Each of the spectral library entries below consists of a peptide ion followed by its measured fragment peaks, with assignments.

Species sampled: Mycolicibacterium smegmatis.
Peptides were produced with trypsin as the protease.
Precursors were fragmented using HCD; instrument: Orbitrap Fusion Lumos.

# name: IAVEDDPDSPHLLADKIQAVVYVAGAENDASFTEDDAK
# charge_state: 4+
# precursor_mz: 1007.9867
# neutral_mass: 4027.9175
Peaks
157.133   37 a2
178.224   26
185.128   91 b2
218.149   22 y2
229.117   20 internal VE
263.138   21 internal VY
284.196   41 b3
333.176   16 y3
344.144   15 internal VED
398.239   14 internal QAVV
433.244   13 internal AVVY
448.202   43 y4
459.170   25 internal VEDD
577.245   31 y5
643.292   26 b6
678.291   52 y6
710.032   15 b20 3+
743.056   26 b21 3+
797.412   18 b22 3+
825.359   66 y7
874.970   13
912.390   100 y8
932.478   14
972.483   21
983.427   57 y9
1022.517   20
1054.518   24
1065.047   23
1098.455   37 y10
1104.050   23
1114.081   25 b21 2+
1195.611   28 b22 2+
1212.498   56 y11
1217.121   13
1245.640   16
1281.166   17
1341.539   28 y12
1412.580   13 y13
1469.591   31 y14
1540.638   17 y15
$$$$
Confidence: 0.99

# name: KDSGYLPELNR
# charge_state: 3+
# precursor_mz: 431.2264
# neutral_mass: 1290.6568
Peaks
120.080   35
129.102   24
136.075   15 Y immonium
155.117   18
175.118   37 y1
199.107   15
201.122   50
227.102   15 b2-NH3
229.118   13
244.128   13 b2
262.084   16
274.186   21
314.673   30 y5 2+
343.013   20
344.974   18
345.224   13
359.027   20
361.025   100
402.245   38 y3
443.220   15
458.306   13
475.244   31
531.286   39 y4
532.757   23
551.244   35 b5
555.276   12
573.330   16
625.350   15
628.339   82 y5
636.333   12 a6
664.328   10 b6
676.300   7
755.394   9
791.330   11
858.455   7
859.465   13
1133.306   8
$$$$
Confidence: 0.99

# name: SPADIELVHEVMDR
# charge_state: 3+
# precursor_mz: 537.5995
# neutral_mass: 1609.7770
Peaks
136.075   14
157.097   55 a2
169.096   13 internal PA
175.118   26 y1
178.222   48
185.091   40 b2
201.123   14
234.143   13
256.128   12 b3
260.197   11
265.921   11
299.060   19
358.160   14 internal DIE
392.214   25
393.682   33 y6 2+
416.035   11
438.232   17
443.713   11
471.242   14 internal DIEL
508.587   100 y13 3+
520.253   19 y4
564.278   23 y9 2+
576.332   37
620.820   35 y10 2+
634.821   12
649.295   35 y5
678.333   67 y11 2+
713.851   80 y12 2+
746.438   46
786.354   83 y6
815.798   11
871.447   10
885.423   26 y7
998.507   13 y8
1127.547   18 y9
1498.877   10
$$$$
Confidence: 0.99